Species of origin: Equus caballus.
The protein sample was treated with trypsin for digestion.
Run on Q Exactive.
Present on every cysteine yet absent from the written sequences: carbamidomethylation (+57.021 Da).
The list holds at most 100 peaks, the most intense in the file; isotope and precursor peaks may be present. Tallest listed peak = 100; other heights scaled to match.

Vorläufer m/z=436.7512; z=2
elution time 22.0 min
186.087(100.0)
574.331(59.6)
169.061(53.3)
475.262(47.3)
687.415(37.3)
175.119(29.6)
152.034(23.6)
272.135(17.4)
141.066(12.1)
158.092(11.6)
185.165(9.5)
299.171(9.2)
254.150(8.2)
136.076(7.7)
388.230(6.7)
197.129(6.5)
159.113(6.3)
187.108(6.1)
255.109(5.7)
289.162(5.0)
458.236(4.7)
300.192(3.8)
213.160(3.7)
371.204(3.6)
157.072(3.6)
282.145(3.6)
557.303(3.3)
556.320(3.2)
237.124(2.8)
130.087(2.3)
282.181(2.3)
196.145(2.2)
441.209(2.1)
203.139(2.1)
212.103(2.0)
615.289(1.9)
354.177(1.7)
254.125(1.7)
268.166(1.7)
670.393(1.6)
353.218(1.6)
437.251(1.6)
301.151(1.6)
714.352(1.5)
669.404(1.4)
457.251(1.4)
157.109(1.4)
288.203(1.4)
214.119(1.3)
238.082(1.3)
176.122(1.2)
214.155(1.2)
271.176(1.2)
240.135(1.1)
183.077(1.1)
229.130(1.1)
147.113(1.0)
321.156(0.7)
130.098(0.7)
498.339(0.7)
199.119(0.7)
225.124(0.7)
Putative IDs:
#1 GQIVSVNR [99%]
Precursor mass error: +0.3 ppm
Explained intensity: 81%
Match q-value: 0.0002
From protein: C4a anaphylatoxin (LOC100059239, A0A9L0R7H5)
Position in protein: 513-520
Species: Equus caballus
Residues whose order the peaks leave open: G1-Q2
Fragment assignments: 186.087 b2, 574.331 y5, 169.061 b2-NH3, 475.262 y4, 687.415 y6, 175.119 y1, 272.135 y2-NH3, 158.092 a2, 185.165 int IV-CO, 299.171 b3, 388.230 y3, 159.113 int VS-CO, 187.108 int VS, 289.162 y2, 458.236 y4-NH3, 300.192 int IVS, 213.160 int IV, 371.204 y3-NH3, 282.145 b3-NH3, 557.303 y5-NH3, 556.320 y5-H2O, 282.181 int IVS-H2O, 670.393 y6-NH3, 301.151 int SVN, 669.404 y6-H2O, 457.251 y4-H2O, 157.109 y1-H2O, 214.119 int VN, 176.122 y1 M+1, 271.176 a3, 229.130 y4-H2O^2+